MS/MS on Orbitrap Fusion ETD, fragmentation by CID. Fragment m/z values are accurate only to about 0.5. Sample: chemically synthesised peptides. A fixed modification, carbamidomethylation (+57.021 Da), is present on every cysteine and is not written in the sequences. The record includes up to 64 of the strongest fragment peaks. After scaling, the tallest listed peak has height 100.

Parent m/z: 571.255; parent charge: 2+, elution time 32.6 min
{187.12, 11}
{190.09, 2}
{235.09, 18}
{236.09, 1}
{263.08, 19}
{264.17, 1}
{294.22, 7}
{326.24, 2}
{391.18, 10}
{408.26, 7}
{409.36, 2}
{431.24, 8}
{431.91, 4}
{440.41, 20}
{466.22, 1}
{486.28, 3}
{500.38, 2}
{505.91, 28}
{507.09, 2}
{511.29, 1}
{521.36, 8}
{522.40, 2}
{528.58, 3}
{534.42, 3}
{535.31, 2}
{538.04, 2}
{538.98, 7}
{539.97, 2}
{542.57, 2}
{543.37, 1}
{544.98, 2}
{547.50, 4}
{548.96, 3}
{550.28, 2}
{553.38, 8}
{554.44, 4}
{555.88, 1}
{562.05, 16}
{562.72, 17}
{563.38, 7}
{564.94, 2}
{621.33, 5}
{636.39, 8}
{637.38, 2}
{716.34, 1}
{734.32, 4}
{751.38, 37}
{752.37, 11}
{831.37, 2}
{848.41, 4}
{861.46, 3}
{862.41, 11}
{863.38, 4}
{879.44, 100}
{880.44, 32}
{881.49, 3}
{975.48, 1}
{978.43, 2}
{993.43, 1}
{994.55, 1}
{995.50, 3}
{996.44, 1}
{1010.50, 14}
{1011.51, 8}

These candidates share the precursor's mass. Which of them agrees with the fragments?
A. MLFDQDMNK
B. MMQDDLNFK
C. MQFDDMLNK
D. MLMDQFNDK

Candidate B. Ion types: b and y; matched: 5 for A, 15 for B, 6 for C and 5 for D.

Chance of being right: 99%
Matched peaks: 294.22 = y2, 408.26 = y3, 521.36 = y4, 636.39 = y5, 751.38 = y6, 879.44 = y7, 440.41 = y7++, 1010.50 = y8, 505.91 = y8++, 263.08 = b2, 391.18 = b3, 621.33 = b5, 734.32 = b6, 848.41 = b7, 995.50 = b8, 861.46 = y7-H2O, 862.41 = y7-NH3, 431.24 = y7-H2O++, 716.34 = b6-H2O, 978.43 = b8-NH3, 235.09 = a2, 562.05 = prec-H2O++, 409.36 = y3 isotope, 522.40 = y4 isotope, 637.38 = y5 isotope, 752.37 = y6 isotope, 863.38 = y7-NH3 isotope, 880.44 = y7 isotope, 996.44 = b8 isotope, 1011.51 = y8 isotope